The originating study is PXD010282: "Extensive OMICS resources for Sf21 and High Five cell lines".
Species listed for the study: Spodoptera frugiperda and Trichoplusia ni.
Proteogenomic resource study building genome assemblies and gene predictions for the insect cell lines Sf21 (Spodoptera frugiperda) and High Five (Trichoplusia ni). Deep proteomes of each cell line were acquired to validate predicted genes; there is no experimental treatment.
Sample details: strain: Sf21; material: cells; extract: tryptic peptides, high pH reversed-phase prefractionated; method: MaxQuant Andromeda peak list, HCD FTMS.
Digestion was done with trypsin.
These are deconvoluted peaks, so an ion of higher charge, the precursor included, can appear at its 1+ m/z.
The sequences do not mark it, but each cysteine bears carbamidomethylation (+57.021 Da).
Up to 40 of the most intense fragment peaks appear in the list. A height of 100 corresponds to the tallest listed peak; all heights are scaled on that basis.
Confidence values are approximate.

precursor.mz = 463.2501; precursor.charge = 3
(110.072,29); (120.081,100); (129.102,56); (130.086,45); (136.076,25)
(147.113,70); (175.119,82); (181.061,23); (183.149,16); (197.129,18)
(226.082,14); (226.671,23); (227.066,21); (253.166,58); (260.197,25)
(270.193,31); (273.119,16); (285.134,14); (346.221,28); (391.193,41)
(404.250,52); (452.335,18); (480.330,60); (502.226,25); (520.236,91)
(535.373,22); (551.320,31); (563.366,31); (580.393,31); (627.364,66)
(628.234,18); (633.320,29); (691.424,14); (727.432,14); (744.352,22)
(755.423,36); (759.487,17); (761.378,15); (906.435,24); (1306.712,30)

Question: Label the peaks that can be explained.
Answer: 175.12 [y1+]; 253.17 [b2-NH3+]; 270.19 [b2+]; 273.12 [y2-NH3+]; 391.19 [y3+]; 452.34 [a4+]; 480.33 [b4+]; 502.23 [y4-H2O+]; 520.24 [y4+]; 563.37 [b5-CH4SO+]; 627.36 [b5+]; 633.32 [y5+]; 691.42 [b6-CH4SO+]; 727.43 [a6+]; 744.35 [y6-NH3+]; 755.42 [b6+]; 761.38 [y6+]

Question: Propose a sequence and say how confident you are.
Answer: IRPLM(ox)QLETDR
Reliability: 99%
Runners-up: none in contention

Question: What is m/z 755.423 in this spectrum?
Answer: m/z 755.423: b6+, the first 6 residues (IRPLMQ), charge 1+.

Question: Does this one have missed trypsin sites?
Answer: None.

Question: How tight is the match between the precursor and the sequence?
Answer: Error in ppm: -0.3 (calculated m/z 463.2503).